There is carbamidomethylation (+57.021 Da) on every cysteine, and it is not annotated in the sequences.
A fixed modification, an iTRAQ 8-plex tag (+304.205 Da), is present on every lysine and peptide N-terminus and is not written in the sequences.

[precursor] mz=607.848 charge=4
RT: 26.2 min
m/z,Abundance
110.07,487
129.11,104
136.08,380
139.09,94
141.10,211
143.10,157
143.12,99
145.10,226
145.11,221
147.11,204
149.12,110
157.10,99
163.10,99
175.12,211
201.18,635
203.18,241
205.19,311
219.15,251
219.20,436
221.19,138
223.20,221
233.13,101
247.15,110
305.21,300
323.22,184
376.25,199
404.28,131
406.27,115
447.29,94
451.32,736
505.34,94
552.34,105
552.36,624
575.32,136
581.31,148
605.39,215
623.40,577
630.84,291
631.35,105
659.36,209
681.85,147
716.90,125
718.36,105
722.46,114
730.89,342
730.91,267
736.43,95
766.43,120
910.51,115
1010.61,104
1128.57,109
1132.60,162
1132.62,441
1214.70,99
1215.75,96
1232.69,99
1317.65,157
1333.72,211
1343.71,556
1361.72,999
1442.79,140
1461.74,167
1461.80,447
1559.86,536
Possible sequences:
1. TVMRPQDQTVVFVATK [confident, 99%]
Calculated mass: 2427.3769 Da; Bond coverage: 10 of 15
Ion assignments: 451.32 (y1 +K), 552.36 (y2 +T), 623.40 (y3 +A), 406.27 (b1 +T), 505.34 (b2 +V), 1132.60 (b7), 630.84 (b8^2 +Q), 1361.72 (b9 +T), 730.89 (b10^2 +V), 1559.86 (b11 +V), 605.39 (y3-18), 1343.71 (b9-18), 1442.79 (b10-18), 1333.72 (a9), 1214.70 (parent^2), 305.21 (intact tag)

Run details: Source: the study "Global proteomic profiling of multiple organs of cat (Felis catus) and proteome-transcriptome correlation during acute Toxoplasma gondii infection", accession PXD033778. This sample is of Felis catus origin. Conditions of this sample: time: 7 days post-infection. The digesting enzyme was trypsin. Mass spectrometer: TripleTOF 5600.